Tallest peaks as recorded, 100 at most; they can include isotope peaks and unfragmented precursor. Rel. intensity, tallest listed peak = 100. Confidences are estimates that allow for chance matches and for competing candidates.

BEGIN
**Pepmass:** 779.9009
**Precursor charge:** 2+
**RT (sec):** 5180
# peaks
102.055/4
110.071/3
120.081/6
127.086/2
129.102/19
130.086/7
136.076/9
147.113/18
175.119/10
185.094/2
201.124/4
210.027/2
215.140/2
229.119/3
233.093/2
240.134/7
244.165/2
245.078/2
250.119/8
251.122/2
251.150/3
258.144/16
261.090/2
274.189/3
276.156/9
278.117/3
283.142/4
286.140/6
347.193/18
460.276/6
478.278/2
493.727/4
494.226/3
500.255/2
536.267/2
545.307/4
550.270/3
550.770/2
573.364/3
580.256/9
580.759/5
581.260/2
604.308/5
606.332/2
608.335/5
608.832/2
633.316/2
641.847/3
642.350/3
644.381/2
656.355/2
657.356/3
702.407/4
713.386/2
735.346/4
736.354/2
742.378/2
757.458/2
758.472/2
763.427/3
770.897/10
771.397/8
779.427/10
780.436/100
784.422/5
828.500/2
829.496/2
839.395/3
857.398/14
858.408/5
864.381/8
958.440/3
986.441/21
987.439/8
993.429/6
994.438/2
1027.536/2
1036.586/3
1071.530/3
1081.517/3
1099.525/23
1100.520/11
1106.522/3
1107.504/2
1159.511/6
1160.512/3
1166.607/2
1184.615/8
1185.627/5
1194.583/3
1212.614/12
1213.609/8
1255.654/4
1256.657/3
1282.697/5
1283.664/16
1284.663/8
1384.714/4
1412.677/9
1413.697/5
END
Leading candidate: EVDRLEDELLAEK
How sure: 99%
Alternatives: none
Modified residues: none
Formula: C66H111N17O26
Error: -0.9 ppm
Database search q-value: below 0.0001
Protein: Tropomyosin (DPMN_114642, A0A9D4QRY0)
Peaks accounted for: a1 at 102.055; y1-18 at 129.102; y1-17 at 130.086; y1 at 147.113; a2 at 201.124; b2 at 229.119; int ED at 245.078; y2-18 at 258.144; y2 at 276.156; y3 at 347.193; y4 at 460.276; b8^2 at 493.727; b8^2 M+1 at 494.226; b4 at 500.255; b9^2 at 550.270; b9^2 M+1 at 550.770; y5 at 573.364; y10^2 at 608.335; y10^2 M+1 at 608.832; b11-18^2 at 633.316; y6 at 702.407; b6 at 742.378; p-18^2 at 770.897; p-18^2 M+1 at 771.397; b7-18 at 839.395; b7 at 857.398; b7 M+1 at 858.408; b8 at 986.441; b8 M+1 at 987.439; a9 at 1071.530; b9-18 at 1081.517; b9 at 1099.525; b9 M+1 at 1100.520; a10 at 1184.615; a10 M+1 at 1185.627; b10-18 at 1194.583; b10 at 1212.614; b10 M+1 at 1213.609; a11 at 1255.654; a11 M+1 at 1256.657; b11 at 1283.664; b11 M+1 at 1284.663; b12 at 1412.677
Probably co-isolated: KLEADISAMSADLEEMSNEVR/3 at m/z 780.04, with y1 at 175.119; y2 at 274.189; y5 at 604.308; y6 at 735.346; y8 at 993.429; y9 at 1106.522

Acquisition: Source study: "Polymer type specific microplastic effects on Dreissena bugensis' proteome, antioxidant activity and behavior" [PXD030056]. The sample was obtained from Dreissena rostriformis bugensis. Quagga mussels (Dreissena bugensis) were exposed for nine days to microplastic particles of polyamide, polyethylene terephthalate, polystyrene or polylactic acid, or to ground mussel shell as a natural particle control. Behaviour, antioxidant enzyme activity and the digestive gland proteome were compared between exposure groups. Sample details: material: digestive gland. The protease here was trypsin. Instrument = Q Exactive HF-X.